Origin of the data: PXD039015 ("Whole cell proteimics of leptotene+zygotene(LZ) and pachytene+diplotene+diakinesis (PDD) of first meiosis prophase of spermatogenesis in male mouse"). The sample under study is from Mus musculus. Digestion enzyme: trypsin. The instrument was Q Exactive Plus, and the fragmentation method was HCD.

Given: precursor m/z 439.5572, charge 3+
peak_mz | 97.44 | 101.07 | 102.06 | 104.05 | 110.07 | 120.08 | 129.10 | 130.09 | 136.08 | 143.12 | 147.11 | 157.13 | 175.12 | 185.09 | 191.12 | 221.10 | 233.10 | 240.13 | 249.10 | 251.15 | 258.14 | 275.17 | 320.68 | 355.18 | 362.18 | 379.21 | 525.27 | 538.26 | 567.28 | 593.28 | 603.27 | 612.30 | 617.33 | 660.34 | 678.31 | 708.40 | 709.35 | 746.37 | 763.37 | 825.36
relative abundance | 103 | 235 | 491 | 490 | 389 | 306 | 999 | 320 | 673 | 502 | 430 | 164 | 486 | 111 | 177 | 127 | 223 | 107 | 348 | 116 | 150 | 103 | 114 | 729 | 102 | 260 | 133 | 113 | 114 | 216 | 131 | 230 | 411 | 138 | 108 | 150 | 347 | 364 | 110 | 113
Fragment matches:
- immonium Q, 101.07
- immonium E, 102.06
- immonium H, 110.07
- y1-H2O, 129.10
- y1-NH3, 130.09
- immonium Y, 136.08
- y1, 147.11
- y2-NH3, 258.14
- y2, 275.17
- b3-NH3, 362.18
- b3, 379.21
- y8++, 538.26
- y4, 567.28
- y9-H2O++, 593.28
- y5-H2O, 678.31
- y6, 825.36
Ranked matches:
- IQHLEEEYQK	confident
Formula: C58H89N15O20
Precursor mass error: +6.8 ppm
Intensity explained: 44%
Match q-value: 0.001
Organism: Mus musculus
Neutral mass: 1315.650 Da
Order taken from the database: I1-Q2, E7-Y8